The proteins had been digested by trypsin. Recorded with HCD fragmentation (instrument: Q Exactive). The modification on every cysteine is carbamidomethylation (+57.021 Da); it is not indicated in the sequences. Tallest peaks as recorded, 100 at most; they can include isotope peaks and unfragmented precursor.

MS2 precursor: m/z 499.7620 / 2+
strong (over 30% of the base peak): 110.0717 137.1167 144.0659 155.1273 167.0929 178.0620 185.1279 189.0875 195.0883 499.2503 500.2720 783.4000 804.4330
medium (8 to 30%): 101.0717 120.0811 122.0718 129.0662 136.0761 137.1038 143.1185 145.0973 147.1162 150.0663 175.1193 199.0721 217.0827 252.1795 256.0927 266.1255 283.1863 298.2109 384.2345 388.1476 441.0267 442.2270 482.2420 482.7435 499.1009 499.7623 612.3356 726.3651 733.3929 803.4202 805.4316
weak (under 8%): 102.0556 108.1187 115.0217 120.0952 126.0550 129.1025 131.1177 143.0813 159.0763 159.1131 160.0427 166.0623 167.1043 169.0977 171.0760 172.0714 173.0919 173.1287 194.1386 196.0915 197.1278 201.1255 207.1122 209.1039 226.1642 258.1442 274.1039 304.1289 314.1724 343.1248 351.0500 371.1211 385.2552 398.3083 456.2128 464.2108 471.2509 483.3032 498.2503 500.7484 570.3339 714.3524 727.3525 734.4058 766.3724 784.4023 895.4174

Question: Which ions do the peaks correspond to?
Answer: 195.0883 -> b2, 137.1167 -> y1-H2O, 167.0929 -> a2, 804.4330 -> y8, 110.0717 -> immonium H, 155.1273 -> y1, 266.1255 -> b3, 384.2345 -> y4, 805.4316 -> y8 M+1, 283.1863 -> y3, 733.3929 -> y7, 499.7623 -> parent^2, 136.0761 -> immonium Y, 570.3339 -> y6, 471.2509 -> y9^2, 196.0915 -> b2 M+1, 483.3032 -> y5, 258.1442 -> internal-VTG, 226.1642 -> y2

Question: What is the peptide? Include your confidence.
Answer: GHAYSVTGAK(+8)
Estimated probability: 0.99

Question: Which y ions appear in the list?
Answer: y1, y2, y3, y4, y5, y6, y7, y8 and y9.